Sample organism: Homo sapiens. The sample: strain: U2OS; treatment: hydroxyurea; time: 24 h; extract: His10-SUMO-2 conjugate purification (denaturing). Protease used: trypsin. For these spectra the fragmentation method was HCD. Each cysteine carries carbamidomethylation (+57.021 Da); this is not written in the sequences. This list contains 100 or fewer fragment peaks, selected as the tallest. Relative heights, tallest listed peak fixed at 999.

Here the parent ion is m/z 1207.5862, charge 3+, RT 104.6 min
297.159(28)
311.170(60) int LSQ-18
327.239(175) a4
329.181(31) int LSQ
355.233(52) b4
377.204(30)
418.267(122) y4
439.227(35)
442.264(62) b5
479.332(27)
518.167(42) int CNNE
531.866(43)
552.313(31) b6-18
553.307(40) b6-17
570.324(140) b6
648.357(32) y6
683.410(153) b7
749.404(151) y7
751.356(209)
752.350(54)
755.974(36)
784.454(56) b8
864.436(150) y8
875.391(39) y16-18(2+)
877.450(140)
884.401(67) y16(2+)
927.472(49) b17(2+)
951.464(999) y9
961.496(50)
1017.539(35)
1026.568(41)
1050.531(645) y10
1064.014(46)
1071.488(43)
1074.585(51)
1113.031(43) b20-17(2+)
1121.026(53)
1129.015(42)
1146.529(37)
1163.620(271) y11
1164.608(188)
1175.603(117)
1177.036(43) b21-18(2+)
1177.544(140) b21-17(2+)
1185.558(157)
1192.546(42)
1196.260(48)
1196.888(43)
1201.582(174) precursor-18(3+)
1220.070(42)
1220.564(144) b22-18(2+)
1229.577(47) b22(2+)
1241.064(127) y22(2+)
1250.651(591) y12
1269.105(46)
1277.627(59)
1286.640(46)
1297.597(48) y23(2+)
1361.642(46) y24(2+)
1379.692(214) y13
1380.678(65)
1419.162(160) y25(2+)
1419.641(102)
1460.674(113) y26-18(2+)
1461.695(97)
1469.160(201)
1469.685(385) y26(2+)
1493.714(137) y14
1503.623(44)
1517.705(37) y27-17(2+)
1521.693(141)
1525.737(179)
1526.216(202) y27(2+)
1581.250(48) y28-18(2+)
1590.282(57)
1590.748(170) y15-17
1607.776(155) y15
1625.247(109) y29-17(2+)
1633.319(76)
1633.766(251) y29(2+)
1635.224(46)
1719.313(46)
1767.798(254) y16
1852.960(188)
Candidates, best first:
1. LAGLSQITN[+0.9840]QLHTFNDVCNNESLVSDTETSIAK (more likely than not)
2. LAGLSQITNQLHTFNDVCNNESLVSDTETSIAK picked at isotope +1 (less likely)
3. LAGLSQITNQ[+0.9840]LHTFNDVCNNESLVSDTETSIAK (less likely)
Protein match: Ubiquitin carboxyl-terminal hydrolase 34 (USP34, Q70CQ2)
Position in protein: 331-363
Species: Homo sapiens
Measured neutral mass: 3619.737 Da